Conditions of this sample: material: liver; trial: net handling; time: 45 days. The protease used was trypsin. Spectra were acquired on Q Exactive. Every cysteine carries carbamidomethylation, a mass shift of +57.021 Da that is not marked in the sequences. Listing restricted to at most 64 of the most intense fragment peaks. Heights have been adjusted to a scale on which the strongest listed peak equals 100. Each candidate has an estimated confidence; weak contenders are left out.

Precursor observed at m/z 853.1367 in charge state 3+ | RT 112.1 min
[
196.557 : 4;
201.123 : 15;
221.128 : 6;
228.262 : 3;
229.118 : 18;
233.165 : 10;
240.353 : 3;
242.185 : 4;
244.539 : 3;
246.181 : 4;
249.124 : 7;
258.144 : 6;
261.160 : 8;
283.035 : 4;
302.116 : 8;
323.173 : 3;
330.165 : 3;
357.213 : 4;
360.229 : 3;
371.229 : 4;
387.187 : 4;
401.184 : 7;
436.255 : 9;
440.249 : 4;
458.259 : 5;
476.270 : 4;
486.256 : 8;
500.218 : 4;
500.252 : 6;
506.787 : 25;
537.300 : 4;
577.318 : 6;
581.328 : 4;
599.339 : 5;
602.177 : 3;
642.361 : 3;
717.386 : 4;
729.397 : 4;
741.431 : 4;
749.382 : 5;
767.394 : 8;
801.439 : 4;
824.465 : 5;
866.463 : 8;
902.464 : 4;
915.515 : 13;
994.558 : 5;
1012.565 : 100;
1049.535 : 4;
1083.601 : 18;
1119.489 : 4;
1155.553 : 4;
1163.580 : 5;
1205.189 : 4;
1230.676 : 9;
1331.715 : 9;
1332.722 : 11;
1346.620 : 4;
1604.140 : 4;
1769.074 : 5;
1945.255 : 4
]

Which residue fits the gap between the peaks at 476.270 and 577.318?
The peaks are 101.048 apart, matching threonine (T) with residue mass 101.048.

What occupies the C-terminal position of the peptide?
Lysine, K.

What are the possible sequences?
{"VETGVLKPGM(+15.99)VVTFAPPQLTTEVK": 0.98}

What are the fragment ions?
a2	201.123
internal TF-CO	221.128
b2	229.118
internal LK	242.185
y2	246.181
internal TF	249.124
internal TGV	258.144
internal PGM(+15.99)	302.116
internal PPQ	323.173
b3	330.165
y3-H2O	357.213
internal TGVL	371.229
b4	387.187
internal PGM(+15.99)V	401.184
internal PPQL	436.255
internal PQLT	440.249
y8++	458.259
y4	476.270
b5	486.256
internal PGM(+15.99)VV	500.252
y9++	506.787
internal PPQLT	537.300
y5	577.318
b6-H2O	581.328
b6	599.339
y7-NH3	801.439
y8	915.515
y9-H2O	994.558
y9	1012.565
y10	1083.601
y11	1230.676
y12	1331.715
y12 isotope	1332.722

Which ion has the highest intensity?
What appears at m/z 1012.565 is y9, namely the last 9 residues (PPQLTTEVK), charge 1+.